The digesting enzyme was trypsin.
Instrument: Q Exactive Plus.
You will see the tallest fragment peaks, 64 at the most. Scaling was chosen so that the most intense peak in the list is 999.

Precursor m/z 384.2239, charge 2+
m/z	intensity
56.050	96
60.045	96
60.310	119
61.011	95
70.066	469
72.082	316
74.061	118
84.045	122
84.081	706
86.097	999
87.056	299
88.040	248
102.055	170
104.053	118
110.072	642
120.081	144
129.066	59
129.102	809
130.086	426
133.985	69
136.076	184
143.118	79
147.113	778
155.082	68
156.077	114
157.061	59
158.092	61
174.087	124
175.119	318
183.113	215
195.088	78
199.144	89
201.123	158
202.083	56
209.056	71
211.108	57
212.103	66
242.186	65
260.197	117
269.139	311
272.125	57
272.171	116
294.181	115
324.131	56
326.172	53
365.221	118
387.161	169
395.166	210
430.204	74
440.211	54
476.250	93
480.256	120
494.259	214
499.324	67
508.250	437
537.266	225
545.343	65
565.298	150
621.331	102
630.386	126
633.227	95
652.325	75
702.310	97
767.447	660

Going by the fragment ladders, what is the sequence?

The precursor at m/z 384.2239 with charge 2+ has a neutral mass of 766.433 Da.

The y-ion series, read from the C-terminus, with a start of 19.018 (water plus a proton):
y1 147.113: +128.095 = K
y2 260.197: +113.084 = L/I
y 630.386: +370.189 = a stretch of undetermined residues
Delta mass, final y ion to intact peptide (MH+): 137.05 = H

b ions read from the N-terminal end; the starting point is a proton (1.007):
b2 195.088: +194.081 = possibly G + H
b3 324.131: +129.043 = E
b4 395.166: +71.035 = A
b5 508.250: +113.084 = L/I
b6 621.331: +113.081 = L/I
How far from the last b ion to MH+ minus water? 128.10 = K

b 195.088 plus y 630.386 differs from the neutral mass plus two protons by 57.03 = G

The matched peptide is HGEALLK, calculated mass 766.434 Da. Telling L from I takes more than these masses.

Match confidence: 0.98
Identified fragments:
  84.045 E-H2O immonium
  84.081 K-NH3 immonium
  86.097 L/I immonium
  102.055 E immonium
  110.072 H immonium
  129.102 y1-H2O
  130.086 y1-NH3
  147.113 y1
  195.088 b2
  242.186 y2-H2O
  260.197 y2
  324.131 b3
  395.166 b4
  480.256 a5
  508.250 b5
  621.331 b6
  630.386 y6